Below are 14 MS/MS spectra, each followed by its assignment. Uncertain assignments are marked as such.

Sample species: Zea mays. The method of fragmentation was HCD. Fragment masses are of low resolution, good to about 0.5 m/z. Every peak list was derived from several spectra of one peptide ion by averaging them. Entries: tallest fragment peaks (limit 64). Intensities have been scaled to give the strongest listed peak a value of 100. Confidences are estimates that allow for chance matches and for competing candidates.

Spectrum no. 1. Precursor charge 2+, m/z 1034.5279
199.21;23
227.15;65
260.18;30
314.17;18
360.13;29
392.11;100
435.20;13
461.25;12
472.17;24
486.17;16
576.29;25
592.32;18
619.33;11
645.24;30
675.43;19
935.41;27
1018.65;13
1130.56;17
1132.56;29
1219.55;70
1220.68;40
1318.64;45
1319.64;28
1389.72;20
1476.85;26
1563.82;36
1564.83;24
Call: DYLLSSAVSDTLEVWELK
Estimated confidence: very likely
Mods: none
Matched intensity: 58%
Ions assigned: y2 = 260.18, b3 = 392.11, b5 = 592.32, y9 = 1132.56, y10 = 1219.55, y10 M+1 = 1220.68, y11 = 1318.64, y11 M+1 = 1319.64, y12 = 1389.72, y13 = 1476.85, y14 = 1563.82, y14 M+1 = 1564.83

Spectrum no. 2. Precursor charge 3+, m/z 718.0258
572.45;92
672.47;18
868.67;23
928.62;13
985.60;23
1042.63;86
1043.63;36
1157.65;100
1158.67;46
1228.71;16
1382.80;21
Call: AVLDEGGAGPGAN[Deamidated]GGDAAVATRPK
Estimated confidence: very likely
Mods: deamidation on N13
Matched intensity: 96%
Ions assigned: y5 = 572.45, y20-H2O^2 or b21-NH3^2 = 868.67, y9 = 928.62, y10 = 985.60, y11 = 1042.63, y11 M+1 = 1043.63, y12 = 1157.65, y12 M+1 = 1158.67, y13 = 1228.71, y15 = 1382.80

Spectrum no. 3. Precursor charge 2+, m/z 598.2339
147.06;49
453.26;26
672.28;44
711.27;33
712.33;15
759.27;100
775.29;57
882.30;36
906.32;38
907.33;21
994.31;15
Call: DSSM[Oxidation]SGYMSSK
Estimated confidence: likely
Also possible: DSSMSGYM[Oxidation]SSK, long shot
Ions assigned (best match): y1 = 147.06, y6 = 672.28, y7 = 759.27, y8 = 906.32, y8 M+1 = 907.33

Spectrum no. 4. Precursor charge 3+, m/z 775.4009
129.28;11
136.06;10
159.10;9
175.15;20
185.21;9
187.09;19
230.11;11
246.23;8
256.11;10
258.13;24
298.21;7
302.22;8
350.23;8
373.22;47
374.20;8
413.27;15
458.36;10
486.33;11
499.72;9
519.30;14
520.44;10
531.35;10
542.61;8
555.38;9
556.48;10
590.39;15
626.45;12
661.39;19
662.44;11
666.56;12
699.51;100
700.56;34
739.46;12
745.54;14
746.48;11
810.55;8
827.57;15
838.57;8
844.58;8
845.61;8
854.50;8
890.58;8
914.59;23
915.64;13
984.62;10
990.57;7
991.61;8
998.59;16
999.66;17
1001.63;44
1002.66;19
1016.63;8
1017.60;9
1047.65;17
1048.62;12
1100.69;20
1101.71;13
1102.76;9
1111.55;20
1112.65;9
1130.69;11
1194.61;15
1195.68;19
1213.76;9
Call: AWDLPEAN[Deamidated]AAALVSSQPASGIVR
Estimated confidence: near certain
Mods: deamidation on N8
Matched intensity: 53%
Ions assigned: imm W = 159.10, y1 = 175.15, a2 = 230.11, b2 = 258.13, y7^2 = 350.23, b3 = 373.22, b3 M+1 = 374.20, b4 = 486.33, y5 = 531.35, a5 = 555.38, b11^2 = 556.48, y7 = 699.51, y7 M+1 = 700.56, y8-NH3 = 810.55, y8 = 827.57, y9 = 914.59, y9 M+1 = 915.64, y10-NH3 = 984.62, y10 = 1001.63, y10 M+1 = 1002.66, y11 = 1100.69, y11 M+1 = 1101.71, b11 = 1111.55, b11 M+1 = 1112.65, y12 = 1213.76

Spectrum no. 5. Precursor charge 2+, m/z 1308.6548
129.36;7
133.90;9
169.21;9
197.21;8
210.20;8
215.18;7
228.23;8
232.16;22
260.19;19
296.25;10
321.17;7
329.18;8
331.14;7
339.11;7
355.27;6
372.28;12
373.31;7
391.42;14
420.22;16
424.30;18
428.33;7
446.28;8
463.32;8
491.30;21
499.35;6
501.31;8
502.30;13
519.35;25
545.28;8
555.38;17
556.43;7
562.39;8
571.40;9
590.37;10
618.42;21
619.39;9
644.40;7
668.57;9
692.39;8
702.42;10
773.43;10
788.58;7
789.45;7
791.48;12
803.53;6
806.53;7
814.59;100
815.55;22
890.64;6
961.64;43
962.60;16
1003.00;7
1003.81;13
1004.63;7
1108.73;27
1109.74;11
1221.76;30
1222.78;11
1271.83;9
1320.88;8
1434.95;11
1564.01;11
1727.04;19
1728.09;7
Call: AC[Carbamidomethyl]C[Carbamidomethyl]VVSGGVYENVLFFPVVQMLK
Estimated confidence: near certain
Mods: carbamidomethylation on C2 and carbamidomethylation on C3
Matched intensity: 63%
Ions assigned: b2-NH3 = 215.18, b2 = 232.16, y2 = 260.19, y3 = 391.42, a4 = 463.32, b4 = 491.30, y4-H2O = 501.31, y4-NH3 = 502.30, y4 = 519.35, a5 = 562.39, b5 = 590.37, y5 = 618.42, y5 M+1 = 619.39, b8-H2O = 773.43, b8 = 791.48, y7 = 814.59, y7 M+1 = 815.55, b9 = 890.64, y8 = 961.64, y8 M+1 = 962.60, y9 = 1108.73, y9 M+1 = 1109.74, y10 = 1221.76, y10 M+1 = 1222.78, y11 = 1320.88, y12 = 1434.95, y13 = 1564.01, y14 = 1727.04, y14 M+1 = 1728.09

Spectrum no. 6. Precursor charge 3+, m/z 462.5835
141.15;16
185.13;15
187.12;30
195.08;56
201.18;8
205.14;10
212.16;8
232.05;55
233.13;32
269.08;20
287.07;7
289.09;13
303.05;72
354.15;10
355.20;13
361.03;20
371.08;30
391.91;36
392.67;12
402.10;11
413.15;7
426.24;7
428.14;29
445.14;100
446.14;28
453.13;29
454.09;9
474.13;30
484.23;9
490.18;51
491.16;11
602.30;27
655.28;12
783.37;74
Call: C[Carbamidomethyl]AAGIIQAIGHFK
Estimated confidence: toss-up
Ions assigned: b2 = 232.05, b3 = 303.05, y3-H2O = 413.15

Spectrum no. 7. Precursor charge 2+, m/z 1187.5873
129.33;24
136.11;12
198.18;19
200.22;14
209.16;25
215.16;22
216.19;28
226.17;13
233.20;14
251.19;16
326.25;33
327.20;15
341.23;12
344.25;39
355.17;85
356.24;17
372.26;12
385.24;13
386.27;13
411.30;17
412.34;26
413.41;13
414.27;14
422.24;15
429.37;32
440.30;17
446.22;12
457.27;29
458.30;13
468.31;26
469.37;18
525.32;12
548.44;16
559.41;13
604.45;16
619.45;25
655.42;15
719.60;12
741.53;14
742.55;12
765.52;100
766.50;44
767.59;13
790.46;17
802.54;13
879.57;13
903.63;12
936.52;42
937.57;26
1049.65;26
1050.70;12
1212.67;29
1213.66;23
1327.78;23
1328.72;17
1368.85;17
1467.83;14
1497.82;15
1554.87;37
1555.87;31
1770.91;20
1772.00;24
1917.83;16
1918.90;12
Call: AGSQIFSEGGLDYLGNPSLIHAQ
Estimated confidence: near certain
Mods: none
Matched intensity: 64%
Ions assigned: imm Y = 136.11, b3-H2O = 198.18, y2-H2O = 200.22, b3 = 216.19, b4-H2O = 326.25, b4 = 344.25, y3 = 355.17, y3 M+1 = 356.24, a5 = 429.37, b5-NH3 = 440.30, b5 = 457.27, y4 = 468.31, b6 = 604.45, y12-H2O^2 = 655.42, y7 = 765.52, y7 M+1 = 766.50, b8-H2O = 802.54, y8 = 879.57, y9 = 936.52, y9 M+1 = 937.57, y10 = 1049.65, y10 M+1 = 1050.70, y11 = 1212.67, y11 M+1 = 1213.66, y12 = 1327.78, y12 M+1 = 1328.72, a15 = 1467.83, y14 = 1497.82, y15 = 1554.87, y15 M+1 = 1555.87, y17 = 1770.91, y17 M+1 = 1772.00

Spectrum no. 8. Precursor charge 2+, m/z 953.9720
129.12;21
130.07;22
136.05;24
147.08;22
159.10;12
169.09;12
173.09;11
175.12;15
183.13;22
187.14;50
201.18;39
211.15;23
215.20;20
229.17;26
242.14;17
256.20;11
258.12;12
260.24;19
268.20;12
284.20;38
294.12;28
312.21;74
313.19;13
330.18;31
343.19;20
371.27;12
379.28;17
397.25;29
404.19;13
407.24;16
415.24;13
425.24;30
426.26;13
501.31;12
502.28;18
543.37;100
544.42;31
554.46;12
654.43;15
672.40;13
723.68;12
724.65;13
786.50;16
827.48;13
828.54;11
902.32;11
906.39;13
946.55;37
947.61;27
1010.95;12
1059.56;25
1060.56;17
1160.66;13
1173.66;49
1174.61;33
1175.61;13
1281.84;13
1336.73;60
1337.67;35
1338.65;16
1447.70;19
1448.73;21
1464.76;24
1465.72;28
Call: EVTIQYNLC[Carbamidomethyl]NEPWLK
Estimated confidence: near certain
Mods: carbamidomethylation on C9
Matched intensity: 62%
Ions assigned: y1-H2O = 129.12, y1-NH3 = 130.07, imm Y = 136.05, y1 = 147.08, imm W = 159.10, a2 = 201.18, b2-H2O = 211.15, b2 = 229.17, y2-H2O = 242.14, y2 = 260.24, b3-H2O = 312.21, b3 = 330.18, a4 = 415.24, b4-H2O = 425.24, y4 = 543.37, y4 M+1 = 544.42, b5-NH3 = 554.46, y5-H2O = 654.43, y5 = 672.40, y6 = 786.50, y7 = 946.55, y7 M+1 = 947.61, y8 = 1059.56, y8 M+1 = 1060.56, y9 = 1173.66, y9 M+1 = 1174.61, y10 = 1336.73, y10 M+1 = 1337.67, y11-NH3 = 1447.70, y11-NH3 M+1 = 1448.73, y11 = 1464.76

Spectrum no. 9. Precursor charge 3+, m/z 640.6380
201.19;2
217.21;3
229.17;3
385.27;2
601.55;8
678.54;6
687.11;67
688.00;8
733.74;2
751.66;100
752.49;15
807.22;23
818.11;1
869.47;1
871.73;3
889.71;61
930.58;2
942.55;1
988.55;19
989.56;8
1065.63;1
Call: AAFEENGGRPESNPFAAR
Estimated confidence: very likely
Mods: none
Matched intensity: 86%
Ions assigned: y2-NH3 = 229.17, y11^2 = 601.55, y13^2 = 687.11, y14^2 = 751.66, y15-H2O^2 or y15-NH3^2 = 807.22, y16^2 = 889.71, y9 = 988.55, y9 M+1 = 989.56

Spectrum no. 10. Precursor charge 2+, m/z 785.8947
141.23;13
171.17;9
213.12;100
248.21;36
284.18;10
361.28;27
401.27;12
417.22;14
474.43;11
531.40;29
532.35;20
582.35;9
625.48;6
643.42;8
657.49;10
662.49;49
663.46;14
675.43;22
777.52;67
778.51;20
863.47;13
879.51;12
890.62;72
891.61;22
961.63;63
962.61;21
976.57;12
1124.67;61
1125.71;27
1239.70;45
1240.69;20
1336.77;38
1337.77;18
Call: AYPDYALDMGLITK
Estimated confidence: near certain
Mods: none
Matched intensity: 71%
Ions assigned: y2 = 248.21, y3 = 361.28, y4 = 474.43, y5 = 531.40, a5 = 582.35, y6 = 662.49, y6 M+1 = 663.46, y7 = 777.52, y7 M+1 = 778.51, y8 = 890.62, y8 M+1 = 891.61, y9 = 961.63, y9 M+1 = 962.61, y10 = 1124.67, y10 M+1 = 1125.71, y11 = 1239.70, y11 M+1 = 1240.69, y12 = 1336.77, y12 M+1 = 1337.77

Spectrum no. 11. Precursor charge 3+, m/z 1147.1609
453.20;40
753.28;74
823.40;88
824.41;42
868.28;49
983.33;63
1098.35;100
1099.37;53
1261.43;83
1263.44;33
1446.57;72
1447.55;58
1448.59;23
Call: AIADPQGAVLEEEAEVDQQGQYDDDDGYEGGR
Estimated confidence: toss-up
Ions assigned: y7 = 753.28, b9 = 823.40, b9 M+1 = 824.41, y8 = 868.28, y9 = 983.33, y10 = 1098.35, y10 M+1 = 1099.37, y11 = 1261.43, y13 = 1446.57, y13 M+1 = 1447.55

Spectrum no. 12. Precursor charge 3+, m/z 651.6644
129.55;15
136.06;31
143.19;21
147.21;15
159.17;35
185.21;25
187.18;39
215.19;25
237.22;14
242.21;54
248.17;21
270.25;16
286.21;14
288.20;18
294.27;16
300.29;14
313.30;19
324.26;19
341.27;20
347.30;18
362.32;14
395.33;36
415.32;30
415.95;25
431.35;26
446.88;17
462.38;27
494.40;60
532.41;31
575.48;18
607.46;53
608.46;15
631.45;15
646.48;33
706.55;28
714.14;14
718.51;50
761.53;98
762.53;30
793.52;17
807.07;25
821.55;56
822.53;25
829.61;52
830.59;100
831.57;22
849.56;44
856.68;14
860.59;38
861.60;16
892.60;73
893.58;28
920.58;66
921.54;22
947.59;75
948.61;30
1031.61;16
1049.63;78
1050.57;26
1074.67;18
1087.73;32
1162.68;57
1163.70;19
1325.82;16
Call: AGLVADTYLEAMSVTHFK
Estimated confidence: near certain
Mods: none
Matched intensity: 41%
Ions assigned: imm Y = 136.06, y1 = 147.21, b3 = 242.21, y2 = 294.27, a4 = 313.30, b4 = 341.27, y3 = 431.35, y4 = 532.41, y5 = 631.45, y12^2 = 714.14, y6 = 718.51, y14^2 = 807.07, b16-H2O^2 = 821.55, b16^2 = 830.59, y7 = 849.56, y15^2 = 856.68, y8 = 920.58, y8 M+1 = 921.54, y9-H2O = 1031.61, y9 = 1049.63, y9 M+1 = 1050.57, y10 = 1162.68, y10 M+1 = 1163.70, y11 = 1325.82

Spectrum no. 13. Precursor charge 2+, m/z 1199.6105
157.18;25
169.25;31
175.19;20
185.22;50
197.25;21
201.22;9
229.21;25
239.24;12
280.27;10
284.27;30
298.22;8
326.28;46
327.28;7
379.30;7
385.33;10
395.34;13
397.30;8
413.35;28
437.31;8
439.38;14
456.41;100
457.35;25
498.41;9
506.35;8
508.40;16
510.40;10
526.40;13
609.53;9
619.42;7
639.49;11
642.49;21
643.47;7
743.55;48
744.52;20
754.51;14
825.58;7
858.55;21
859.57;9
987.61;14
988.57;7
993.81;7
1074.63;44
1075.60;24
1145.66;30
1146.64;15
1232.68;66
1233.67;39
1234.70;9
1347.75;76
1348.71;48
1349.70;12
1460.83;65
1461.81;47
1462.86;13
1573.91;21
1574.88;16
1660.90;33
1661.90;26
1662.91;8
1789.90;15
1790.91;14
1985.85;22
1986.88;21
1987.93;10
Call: ALVEPVESLLDSASEDTWPAIR
Estimated confidence: near certain
Mods: none
Matched intensity: 75%
Ions assigned: y1-H2O or a2 = 157.18, y1 = 175.19, b2 = 185.22, b3 = 284.27, a4 = 385.33, b4-H2O = 395.34, b4 = 413.35, y4-NH3 = 439.38, y4 = 456.41, y4 M+1 = 457.35, b5 = 510.40, b6 = 609.53, y5 = 642.49, y5 M+1 = 643.47, y6 = 743.55, y6 M+1 = 744.52, b8 = 825.58, y7 = 858.55, y7 M+1 = 859.57, y8 = 987.61, y8 M+1 = 988.57, y18^2 = 993.81, y9 = 1074.63, y9 M+1 = 1075.60, y10 = 1145.66, y10 M+1 = 1146.64, y11 = 1232.68, y11 M+1 = 1233.67, y12 = 1347.75, y12 M+1 = 1348.71, y13 = 1460.83, y13 M+1 = 1461.81, y14 = 1573.91, y14 M+1 = 1574.88, y15 = 1660.90, y15 M+1 = 1661.90, y16 = 1789.90, y16 M+1 = 1790.91

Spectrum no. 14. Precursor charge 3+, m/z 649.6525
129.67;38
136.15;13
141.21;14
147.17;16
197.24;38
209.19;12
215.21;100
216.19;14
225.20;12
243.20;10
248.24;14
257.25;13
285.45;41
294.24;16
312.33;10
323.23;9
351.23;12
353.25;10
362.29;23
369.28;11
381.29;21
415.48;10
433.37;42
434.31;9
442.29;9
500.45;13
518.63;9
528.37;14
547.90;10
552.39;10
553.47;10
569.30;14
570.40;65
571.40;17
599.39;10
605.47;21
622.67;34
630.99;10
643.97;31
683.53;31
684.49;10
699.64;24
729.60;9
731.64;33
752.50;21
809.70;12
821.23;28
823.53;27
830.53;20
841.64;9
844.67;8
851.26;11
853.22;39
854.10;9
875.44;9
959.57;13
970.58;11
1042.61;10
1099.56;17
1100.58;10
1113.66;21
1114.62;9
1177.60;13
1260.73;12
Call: ELSGVHFAM[Oxidation]EFLHANTK
Estimated confidence: near certain
Mods: oxidation on M9
Matched intensity: 55%
Ions assigned: y1 = 147.17, a2 = 215.21, b2-H2O = 225.20, b2 = 243.20, y2 = 248.24, b6^2 or b3-H2O = 312.33, y3 = 362.29, b4-H2O = 369.28, y4 = 433.37, y4 M+1 = 434.31, y5-H2O = 552.39, y15^3 = 569.30, y5 = 570.40, y5 M+1 = 571.40, b6-H2O = 605.47, precursor-H2O^3 = 643.97, y6 = 683.53, y6 M+1 = 684.49, y12^2 = 731.64, b7-H2O = 752.50, y14^2 = 809.70, b8-H2O = 823.53, y7 = 830.53, b15-H2O^2 or b8 = 841.64, y15^2 = 853.22, y8 = 959.57, b10-H2O = 1099.56, b10-H2O M+1 = 1100.58, y10 = 1177.60